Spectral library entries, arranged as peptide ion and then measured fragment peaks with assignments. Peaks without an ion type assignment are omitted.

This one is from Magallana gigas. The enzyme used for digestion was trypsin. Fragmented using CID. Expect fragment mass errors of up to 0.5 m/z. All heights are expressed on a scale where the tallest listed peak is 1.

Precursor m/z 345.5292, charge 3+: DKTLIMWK
232.7	0.18 y3++
286.3	0.41 b5++
289.3	0.16 y4++
317.3	0.03 a3+
327.2	0.10 b3-H2O+
333.3	0.11 y2+
440.3	0.03 b4-H2O+
458.3	0.60 b4+
459.3	0.08 b4+ isotope
464.3	1.00 y3+
465.2	0.15 y3+ isotope
571.3	0.10 b5+
572.4	0.02 b5+ isotope
577.3	0.03 y4+
ID confidence: 95%

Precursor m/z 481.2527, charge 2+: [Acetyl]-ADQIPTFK
229.2	0.03 b2+
357.3	0.14 b3+
395.3	0.04 y3+
424.8	0.30 y7++
452.3	0.05 b4-H2O+
453.3	0.06 b4-NH3+
470.3	0.79 b4+
472.1	0.44 precursor-H2O++
492.3	1.00 y4+
567.3	0.04 b5+
605.4	0.19 y5+
733.4	0.04 y6+
797.4	0.04 b7-H2O+
815.4	0.02 b7+
ID confidence: 99%